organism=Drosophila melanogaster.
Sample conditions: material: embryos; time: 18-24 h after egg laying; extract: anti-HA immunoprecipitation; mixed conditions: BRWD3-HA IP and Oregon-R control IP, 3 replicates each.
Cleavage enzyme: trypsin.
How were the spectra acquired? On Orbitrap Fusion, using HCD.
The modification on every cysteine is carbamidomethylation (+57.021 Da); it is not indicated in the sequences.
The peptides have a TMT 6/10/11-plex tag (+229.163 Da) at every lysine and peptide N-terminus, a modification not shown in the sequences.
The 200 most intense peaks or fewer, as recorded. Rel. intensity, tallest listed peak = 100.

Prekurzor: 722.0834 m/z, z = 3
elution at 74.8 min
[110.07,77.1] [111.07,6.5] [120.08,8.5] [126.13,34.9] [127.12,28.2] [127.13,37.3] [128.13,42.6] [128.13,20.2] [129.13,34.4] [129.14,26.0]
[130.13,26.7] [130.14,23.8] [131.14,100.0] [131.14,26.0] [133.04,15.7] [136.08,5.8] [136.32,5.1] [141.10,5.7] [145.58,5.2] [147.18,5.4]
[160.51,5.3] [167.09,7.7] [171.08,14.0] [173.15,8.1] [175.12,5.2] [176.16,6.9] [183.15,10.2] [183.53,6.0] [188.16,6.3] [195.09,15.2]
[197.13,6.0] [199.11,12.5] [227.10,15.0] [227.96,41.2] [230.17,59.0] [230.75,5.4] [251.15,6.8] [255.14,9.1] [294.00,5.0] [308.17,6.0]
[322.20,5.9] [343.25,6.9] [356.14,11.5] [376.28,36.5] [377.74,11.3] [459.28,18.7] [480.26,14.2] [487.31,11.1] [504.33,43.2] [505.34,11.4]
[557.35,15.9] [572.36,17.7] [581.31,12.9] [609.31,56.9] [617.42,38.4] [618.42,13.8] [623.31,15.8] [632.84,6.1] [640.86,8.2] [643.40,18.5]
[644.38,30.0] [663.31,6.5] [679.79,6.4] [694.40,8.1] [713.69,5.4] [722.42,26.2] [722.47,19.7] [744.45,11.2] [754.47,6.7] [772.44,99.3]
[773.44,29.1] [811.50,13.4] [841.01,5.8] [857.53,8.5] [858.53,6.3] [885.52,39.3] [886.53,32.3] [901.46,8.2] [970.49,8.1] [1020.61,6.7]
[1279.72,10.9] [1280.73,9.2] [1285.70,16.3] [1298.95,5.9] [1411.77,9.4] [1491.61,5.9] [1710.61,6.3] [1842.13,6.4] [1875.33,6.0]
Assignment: TQLAEIPEELGHLQK [secure, 99%]
Modified residues: only the fixed ones
Molecular formula: C91[13C]8H164N22[15N]2O29
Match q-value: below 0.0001
Source protein: Protein flightless-1 (fliI, Q24020)
Position in protein: 39-53
Species: Drosophila melanogaster
Fragment ions: 110.07 [immonium H]; 111.07 [immonium H isotope]; 126.13 [reporter]; 127.12 [reporter]; 127.13 [reporter]; 128.13 [reporter]; 128.13 [reporter]; 129.13 [reporter]; 129.14 [reporter]; 130.13 [reporter]; 130.14 [reporter]; 131.14 [reporter]; 131.14 [reporter]; 167.09 [internal GH-CO]; 195.09 [internal GH]; 199.11 [internal PE-CO]; 227.10 [internal PE]; 230.17 [cleaved tag]; 251.15 [internal HL]; 308.17 [internal LGH]; 356.14 [internal PEE]; 376.28 [y1]; 377.74 [y4^2+]; 459.28 [b2]; 487.31 [y2-NH3]; 504.33 [y2]; 505.34 [y2 isotope]; 572.36 [b3]; 617.42 [y3]; 618.42 [y3 isotope]; 643.40 [b4]; 663.31 [internal PEELGH]; 744.45 [a5]; 754.47 [y4]; 772.44 [b5]; 773.44 [b5 isotope]; 811.50 [y5]; 857.53 [a6]; 858.53 [a6 isotope]; 885.52 [b6]; 886.53 [b6 isotope]; 1279.72 [y9]; 1280.73 [y9 isotope]